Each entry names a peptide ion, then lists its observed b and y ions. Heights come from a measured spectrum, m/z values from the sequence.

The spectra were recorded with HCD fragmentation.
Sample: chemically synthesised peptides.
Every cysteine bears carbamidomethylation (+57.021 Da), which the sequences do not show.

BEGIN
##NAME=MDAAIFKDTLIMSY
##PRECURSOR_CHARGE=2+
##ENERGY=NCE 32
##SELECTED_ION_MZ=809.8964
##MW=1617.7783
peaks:
(1350.6796,40) b(12)
(1219.6392,260) b(11)
(1117.5598,40) y(9)
(1106.5551,420) b(10)
(993.4710,150) b(9)
(970.4914,30) y(8)
(892.4233,60) b(8)
(777.3964,60) b(7)
(649.3014,120) b(6)
(610.3232,30) b(11)++
(559.2836,10) y(9)++
(553.7812,50) b(10)++
(513.2377,20) y(4)
(502.2330,90) b(5)
(497.2391,30) b(9)++
(400.1537,190) y(3)
(389.1489,50) b(4)
(318.1118,50) b(3)
(269.1132,999) y(2)
(247.0747,30) b(2)
(182.0812,519) y(1)
END

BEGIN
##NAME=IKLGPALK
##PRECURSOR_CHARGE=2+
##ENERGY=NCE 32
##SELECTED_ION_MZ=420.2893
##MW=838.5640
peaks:
(726.4872,270) y(7)
(693.4658,10) b(7)
(598.3923,999) y(6)
(580.3817,90) b(6)
(485.3082,360) y(5)
(428.2867,180) y(4)
(363.7473,210) y(7)++
(355.2704,40) b(3)
(331.2340,10) y(3)
(260.1969,110) y(2)
(242.1863,130) b(2)
(147.1128,100) y(1)
END

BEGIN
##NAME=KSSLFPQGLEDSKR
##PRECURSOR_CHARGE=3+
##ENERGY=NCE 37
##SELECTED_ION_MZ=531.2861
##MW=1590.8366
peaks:
(1176.6007,20) y(10)
(1029.5323,320) y(9)
(958.5356,20) b(9)
(932.4796,150) y(8)
(845.4516,230) b(8)
(804.4210,999) y(7)
(788.4301,50) b(7)
(747.3995,200) y(6)
(732.3781,20) y(13)++
(660.3715,100) b(6)
(634.3155,819) y(5)
(588.8040,80) y(10)++
(563.3188,659) b(5)
(515.2698,390) y(9)++
(505.2729,490) y(4)
(466.7434,30) y(8)++
(423.2294,40) b(8)++
(416.2504,170) b(4)
(402.7141,40) y(7)++
(394.7187,30) b(7)++
(390.2459,539) y(3)
(374.2034,40) y(6)++
(330.6894,30) b(6)++
(317.6614,30) y(5)++
(303.2139,50) y(2)
(303.1663,20) b(3)
(253.1401,30) y(4)++
(216.1343,90) b(2)
(195.6266,80) y(3)++
(175.1190,420) y(1)
END

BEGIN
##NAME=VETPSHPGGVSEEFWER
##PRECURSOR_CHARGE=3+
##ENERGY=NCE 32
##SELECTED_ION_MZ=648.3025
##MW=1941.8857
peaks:
(1292.5906,999) y(11)
(1195.5378,220) y(10)
(1138.5164,90) y(9)
(1081.4949,470) y(8)
(982.4265,330) y(7)
(961.4738,50) b(10)
(895.3945,210) y(6)
(857.8947,210) y(15)++
(807.3708,70) y(14)++
(766.3519,250) y(5)
(758.8444,180) y(13)++
(715.3284,140) y(12)++
(651.3097,70) b(6)
(646.7990,490) y(11)++
(637.3093,310) y(4)
(541.2511,60) y(8)++
(490.2408,170) y(3)
(427.2187,30) b(4)
(330.1660,70) b(3)
(229.1183,989) b(2)
(175.1190,420) y(1)
END

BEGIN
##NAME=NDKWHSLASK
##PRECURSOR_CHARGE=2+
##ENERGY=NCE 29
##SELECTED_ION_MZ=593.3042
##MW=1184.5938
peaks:
(1039.4956,80) b(9)
(956.5312,240) y(8)
(952.4636,310) b(8)
(828.4363,999) y(7)
(681.3104,170) b(5)
(642.3569,779) y(6)
(544.2514,340) b(4)
(536.2827,290) y(9)++
(505.2980,500) y(5)
(478.7693,779) y(8)++
(358.1721,70) b(3)
(305.1819,340) y(3)
(234.1448,549) y(2)
(230.0771,100) b(2)
(147.1128,450) y(1)
END

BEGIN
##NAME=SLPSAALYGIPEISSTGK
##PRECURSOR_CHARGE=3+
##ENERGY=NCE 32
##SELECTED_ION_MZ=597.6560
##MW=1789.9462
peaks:
(1151.5942,30) y(11)
(988.5309,50) y(10)
(860.4512,60) b(9)
(818.4254,579) y(8)
(795.9223,20) y(16)++
(721.3727,120) y(7)
(640.3665,30) b(7)
(592.3301,230) y(6)
(527.2824,30) b(6)
(479.2460,150) y(5)
(409.7163,999) y(8)++
(392.2140,40) y(4)
(305.1819,10) y(3)
(298.1761,10) b(3)
(204.1343,60) y(2)
(201.1234,140) b(2)
(147.1128,50) y(1)
END

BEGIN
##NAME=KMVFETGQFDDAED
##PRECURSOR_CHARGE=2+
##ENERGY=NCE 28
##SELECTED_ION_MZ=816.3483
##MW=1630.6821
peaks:
(1369.6093,599) b(12)
(1298.5721,400) b(11)
(1183.5452,400) b(10)
(1068.5183,400) b(9)
(921.4499,999) b(8)
(736.3698,599) b(6)
(685.3083,200) b(12)++
(649.7897,799) b(11)++
(635.3221,799) b(5)
(506.2795,599) b(4)
(359.2112,799) b(3)
(263.0874,599) y(2)
END

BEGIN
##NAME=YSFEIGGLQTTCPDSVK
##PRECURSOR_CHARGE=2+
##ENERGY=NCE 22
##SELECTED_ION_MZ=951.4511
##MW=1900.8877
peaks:
(1755.7894,30) b(16)
(1738.8317,10) y(16)
(1656.7211,20) b(15)
(1651.7996,10) y(15)
(1569.6890,30) b(14)
(1504.7312,60) y(14)
(1375.6886,250) y(13)
(1357.6093,100) b(12)
(1262.6045,999) y(12)
(1205.5830,270) y(11)
(1197.5786,60) b(11)
(1148.5616,100) y(10)
(1096.5310,60) b(10)
(1035.4775,350) y(9)
(995.4833,120) b(9)
(907.4189,300) y(8)
(869.9194,40) y(16)++
(867.4247,160) b(8)
(826.4034,220) y(15)++
(806.3713,140) y(7)
(754.3406,60) b(7)
(752.8692,70) y(14)++
(705.3236,200) y(6)
(697.3192,90) b(6)
(688.3480,80) y(13)++
(640.2977,280) b(5)
(545.2930,370) y(5)
(527.2136,340) b(4)
(398.1711,40) b(3)
(333.2133,50) y(3)
(251.1026,20) b(2)
(246.1812,30) y(2)
(147.1128,80) y(1)
END

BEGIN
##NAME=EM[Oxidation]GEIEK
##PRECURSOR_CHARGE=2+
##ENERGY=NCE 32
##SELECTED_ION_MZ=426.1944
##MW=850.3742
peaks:
(722.3389,40) y(6)
(575.3035,999) y(5)
(518.2820,70) y(4)
(463.1493,20) b(4)
(389.2395,280) y(3)
(361.6731,20) y(6)++
(334.1067,10) b(3)
(277.0853,20) b(2)
(276.1554,330) y(2)
(147.1128,370) y(1)
END